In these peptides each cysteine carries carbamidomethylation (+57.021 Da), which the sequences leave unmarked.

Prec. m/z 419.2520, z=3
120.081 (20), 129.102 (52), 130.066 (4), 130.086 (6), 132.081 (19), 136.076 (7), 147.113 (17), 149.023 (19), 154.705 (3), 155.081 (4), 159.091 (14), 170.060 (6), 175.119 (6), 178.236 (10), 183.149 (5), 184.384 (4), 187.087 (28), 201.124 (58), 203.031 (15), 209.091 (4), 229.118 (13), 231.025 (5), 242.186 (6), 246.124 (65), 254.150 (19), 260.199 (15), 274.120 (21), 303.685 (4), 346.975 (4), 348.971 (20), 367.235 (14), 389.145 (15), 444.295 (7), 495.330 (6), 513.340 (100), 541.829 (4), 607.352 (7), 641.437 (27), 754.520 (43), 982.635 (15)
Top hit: SWDILKPGVLK (almost certain)
Formula: C60H98N14O15 | Calculated monoisotopic mass: 1254.7336 Da | Mass error: +0.4 ppm | Intensity explained: 71% | Neutral mass: 1254.734 Da
Fragment assignments: 129.102 = y1-18 | 130.086 = y1-17 | 147.113 = y1 | 155.081 = internal-PG | 159.091 = W immonium | 201.124 = internal-DI-28 | 229.118 = internal-DI | 242.186 = y2-18 | 246.124 = a2 | 254.150 = internal-PGV | 260.199 = y2 | 274.120 = b2 | 367.235 = internal-PGVL | 389.145 = b3 | 513.340 = y5 | 641.437 = y6 | 754.520 = y7 | 982.635 = y9

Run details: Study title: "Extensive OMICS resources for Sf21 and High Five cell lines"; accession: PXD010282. Species listed for the study: Spodoptera frugiperda and Trichoplusia ni. Sample details: strain: High Five; material: cells; extract: tryptic peptides, high pH reversed-phase prefractionated; method: MaxQuant Andromeda peak list, HCD FTMS. Proteins were proteolysed with trypsin. Fragment peaks have been charge-reduced to 1+ wherever their charge could be determined.